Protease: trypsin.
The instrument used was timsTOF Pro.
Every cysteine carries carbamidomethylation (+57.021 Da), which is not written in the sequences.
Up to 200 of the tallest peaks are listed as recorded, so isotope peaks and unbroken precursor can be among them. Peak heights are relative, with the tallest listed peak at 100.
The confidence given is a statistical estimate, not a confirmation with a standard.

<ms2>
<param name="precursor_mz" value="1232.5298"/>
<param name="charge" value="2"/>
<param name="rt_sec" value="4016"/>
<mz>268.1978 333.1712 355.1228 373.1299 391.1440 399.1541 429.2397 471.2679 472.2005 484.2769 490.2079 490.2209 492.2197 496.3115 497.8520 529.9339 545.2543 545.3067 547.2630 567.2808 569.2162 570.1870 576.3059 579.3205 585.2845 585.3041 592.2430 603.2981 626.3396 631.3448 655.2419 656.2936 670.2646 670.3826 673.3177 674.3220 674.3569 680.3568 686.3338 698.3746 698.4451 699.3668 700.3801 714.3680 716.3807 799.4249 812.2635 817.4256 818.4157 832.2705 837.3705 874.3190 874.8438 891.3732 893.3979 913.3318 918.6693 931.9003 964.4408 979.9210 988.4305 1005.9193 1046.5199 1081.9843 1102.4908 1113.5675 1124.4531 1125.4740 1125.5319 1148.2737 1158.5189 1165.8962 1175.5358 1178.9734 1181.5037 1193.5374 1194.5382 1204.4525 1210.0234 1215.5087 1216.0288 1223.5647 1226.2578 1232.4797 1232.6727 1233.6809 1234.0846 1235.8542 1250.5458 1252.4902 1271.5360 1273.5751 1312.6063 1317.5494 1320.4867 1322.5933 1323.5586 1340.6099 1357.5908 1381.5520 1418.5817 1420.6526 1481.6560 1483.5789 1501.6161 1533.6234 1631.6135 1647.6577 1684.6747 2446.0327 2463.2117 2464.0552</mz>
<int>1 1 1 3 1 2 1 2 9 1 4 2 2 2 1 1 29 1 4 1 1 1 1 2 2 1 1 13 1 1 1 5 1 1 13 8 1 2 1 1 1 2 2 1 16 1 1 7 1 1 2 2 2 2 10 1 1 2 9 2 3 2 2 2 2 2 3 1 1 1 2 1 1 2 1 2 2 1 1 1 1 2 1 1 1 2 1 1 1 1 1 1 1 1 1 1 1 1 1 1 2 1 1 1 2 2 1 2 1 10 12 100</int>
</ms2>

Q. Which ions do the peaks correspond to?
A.
333.1712	y(3)+
373.1299	b(4)-H2O+
391.1440	b(4)+
472.2005	b(5)-H2O+
490.2079	b(5)+
545.2543	y(5)+
585.2845	b(6)-H2O+
603.2981	b(6)+
656.2936	y(6)-NH3+
673.3177	y(6)+
674.3220	y(6)+ 13C
698.3746	b(7)-H2O+
716.3807	b(7)+
799.4249	b(8)-H2O+
817.4256	b(8)+
874.8438	y(15)++
893.3979	y(8)+
964.4408	y(9)+
1046.5199	b(10)+
1124.4531	y(10)+
1175.5358	b(11)-H2O+
1193.5374	b(11)+
1194.5382	b(11)+ 13C
1271.5360	y(11)+
1312.6063	a(12)+
1322.5933	b(12)-H2O+
1323.5586	b(12)-NH3+
1340.6099	b(12)+
1418.5817	y(12)+
1483.5789	b(13)-NH3+
1647.6577	y(14)+
2464.0552	precursor+

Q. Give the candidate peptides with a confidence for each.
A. DSTSVIITDNM[Oxidation]FCAGYQPDDAK (confident, 99%)

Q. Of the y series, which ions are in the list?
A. y3, y5, y6, y8, y9, y10, y11, y12, y14 and y15.

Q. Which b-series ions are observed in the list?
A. b4, b5, b6, b7, b8, b10, b11 and b12.

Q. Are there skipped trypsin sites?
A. None were missed.

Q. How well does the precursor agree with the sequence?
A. The theoretical m/z is 1232.5358, which gives an error of -4.9 ppm.